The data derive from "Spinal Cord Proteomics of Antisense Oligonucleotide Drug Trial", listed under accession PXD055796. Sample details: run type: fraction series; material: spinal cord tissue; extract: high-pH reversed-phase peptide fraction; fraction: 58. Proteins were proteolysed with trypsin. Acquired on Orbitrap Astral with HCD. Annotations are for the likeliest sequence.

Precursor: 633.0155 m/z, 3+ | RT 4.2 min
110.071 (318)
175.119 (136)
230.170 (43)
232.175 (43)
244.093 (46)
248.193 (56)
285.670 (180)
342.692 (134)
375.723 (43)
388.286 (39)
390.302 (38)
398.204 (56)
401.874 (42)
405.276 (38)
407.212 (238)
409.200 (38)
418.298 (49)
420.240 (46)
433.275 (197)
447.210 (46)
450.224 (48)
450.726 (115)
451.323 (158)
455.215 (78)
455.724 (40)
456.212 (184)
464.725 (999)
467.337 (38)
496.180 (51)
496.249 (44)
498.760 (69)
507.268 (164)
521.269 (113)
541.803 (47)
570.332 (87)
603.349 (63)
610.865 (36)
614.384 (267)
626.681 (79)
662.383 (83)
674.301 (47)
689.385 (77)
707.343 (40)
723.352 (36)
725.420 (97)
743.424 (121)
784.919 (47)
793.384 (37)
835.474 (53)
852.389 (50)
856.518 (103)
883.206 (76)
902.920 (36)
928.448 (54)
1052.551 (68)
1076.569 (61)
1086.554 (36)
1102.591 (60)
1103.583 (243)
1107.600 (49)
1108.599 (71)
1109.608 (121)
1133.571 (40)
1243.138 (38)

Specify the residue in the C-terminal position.
K, that is, lysine.

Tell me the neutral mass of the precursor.
The calculation (m/z − 1.00728) × 3 returns 1896.025 Da.

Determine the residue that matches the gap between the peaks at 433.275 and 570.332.
The residue matching the gap of 137.057 is histidine (H), residue mass 137.059.

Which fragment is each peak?
451.323: y1, 614.384: y2, 743.424: y3, 856.518: y4, 433.275: b1, 570.332: b2, 285.670: b2++, 342.692: b3++, 407.212: b4++, 928.448: b5, 464.725: b5++, 521.269: b6++, 725.420: y3-H2O, 420.240: y4-NH3++, 398.204: b4-H2O++, 455.724: b5-H2O++, 456.212: b5-NH3++, 405.276: a1, 244.093: int NE, 496.180: int HNED, 110.071: immonium H

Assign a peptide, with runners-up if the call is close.
[TMTpro]-QHNEDILEYK[TMTpro] (confidence 99%)

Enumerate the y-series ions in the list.
y1, y2, y3 and y4.

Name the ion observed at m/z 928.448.
m/z 928.448 corresponds to b5, i.e. the first 5 residues (QHNED), charge 1+.

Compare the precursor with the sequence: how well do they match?
With a calculated m/z of 633.0152, the error comes to +0.4 ppm.